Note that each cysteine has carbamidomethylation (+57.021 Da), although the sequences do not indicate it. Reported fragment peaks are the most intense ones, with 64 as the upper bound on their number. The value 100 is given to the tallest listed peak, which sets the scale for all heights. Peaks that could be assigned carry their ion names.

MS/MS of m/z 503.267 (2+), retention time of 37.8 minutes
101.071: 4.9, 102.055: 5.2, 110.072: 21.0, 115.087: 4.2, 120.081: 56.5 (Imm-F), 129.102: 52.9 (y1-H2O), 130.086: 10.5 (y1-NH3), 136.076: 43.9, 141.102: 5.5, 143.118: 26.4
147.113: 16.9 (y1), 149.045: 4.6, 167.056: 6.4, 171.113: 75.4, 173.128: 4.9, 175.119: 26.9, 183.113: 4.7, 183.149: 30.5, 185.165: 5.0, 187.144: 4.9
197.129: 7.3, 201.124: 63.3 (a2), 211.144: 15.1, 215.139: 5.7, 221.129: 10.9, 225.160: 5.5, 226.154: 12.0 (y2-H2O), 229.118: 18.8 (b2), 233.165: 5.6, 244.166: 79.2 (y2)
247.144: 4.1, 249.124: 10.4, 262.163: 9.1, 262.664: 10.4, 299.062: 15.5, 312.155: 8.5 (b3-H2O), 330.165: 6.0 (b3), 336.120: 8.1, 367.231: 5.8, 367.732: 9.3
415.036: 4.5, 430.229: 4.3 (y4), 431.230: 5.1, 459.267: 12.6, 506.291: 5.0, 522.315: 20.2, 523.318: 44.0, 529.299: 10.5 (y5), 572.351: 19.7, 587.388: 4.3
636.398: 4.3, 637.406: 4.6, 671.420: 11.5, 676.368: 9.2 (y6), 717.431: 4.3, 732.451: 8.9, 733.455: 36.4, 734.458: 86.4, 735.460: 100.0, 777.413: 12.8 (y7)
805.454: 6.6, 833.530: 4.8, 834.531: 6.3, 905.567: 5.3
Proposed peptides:
1. DLTFVADPK | firm, 99%
PTMs: none
Cleavages seen: 6 of 8
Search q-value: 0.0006
Order not fixed by the main ion series: D1-L2, A6-D7

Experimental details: Proteolysis was carried out with trypsin. Spectrometer: Q Exactive HF-X.